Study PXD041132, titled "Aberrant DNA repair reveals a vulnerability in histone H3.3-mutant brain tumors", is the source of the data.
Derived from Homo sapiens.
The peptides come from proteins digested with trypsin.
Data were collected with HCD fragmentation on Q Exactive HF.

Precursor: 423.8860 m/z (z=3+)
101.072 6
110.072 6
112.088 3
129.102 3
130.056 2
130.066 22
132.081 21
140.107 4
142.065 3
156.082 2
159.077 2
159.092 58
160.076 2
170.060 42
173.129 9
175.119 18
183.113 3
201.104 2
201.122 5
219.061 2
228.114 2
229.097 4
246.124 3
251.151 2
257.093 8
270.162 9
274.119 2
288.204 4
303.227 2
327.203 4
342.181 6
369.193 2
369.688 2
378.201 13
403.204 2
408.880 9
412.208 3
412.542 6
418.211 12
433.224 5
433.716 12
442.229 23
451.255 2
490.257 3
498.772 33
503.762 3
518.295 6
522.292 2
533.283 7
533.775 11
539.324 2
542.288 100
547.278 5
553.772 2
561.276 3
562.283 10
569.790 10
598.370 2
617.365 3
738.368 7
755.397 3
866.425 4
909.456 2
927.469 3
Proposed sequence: WSLQSEAHRR
Probability: 99%
Modifications: none | Molecular formula: C54H84N20O16 | Theoretical neutral mass: 1268.6374 Da | Matched intensity: 63% | Bond coverage: 6 of 9 | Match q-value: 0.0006 | Taxon: Homo sapiens | Precursor neutral mass: 1268.636 Da | Residues whose order the peaks leave open: S5-E6, A7-R9
Peak labels: 175.119 y1 +R; 270.162 y4(2+) +AHR; 755.397 y6 +SE; 378.201 y6(2+); 442.229 y7(2+) +Q; 498.772 y8(2+) +L; 542.288 y9(2+) +S; 274.119 b2 +WS; 451.255 y3-NH3; 522.292 y4-NH3; 738.368 y6-NH3; 369.688 y6-NH3(2+); 866.425 y7-NH3; 433.224 y7-H2O(2+); 433.716 y7-NH3(2+); 490.257 y8-NH3(2+); 533.283 y9-H2O(2+); 533.775 y9-NH3(2+); 369.193 b3-H2O; 246.124 a2; 418.211 precursor-NH3(3+); 173.129 SL-CO internal; 183.113 SL-H2O internal; 201.122 SL internal; 101.072 imm(Q); 110.072 imm(H); 112.088 imm(R-NH3); 159.092 imm(W)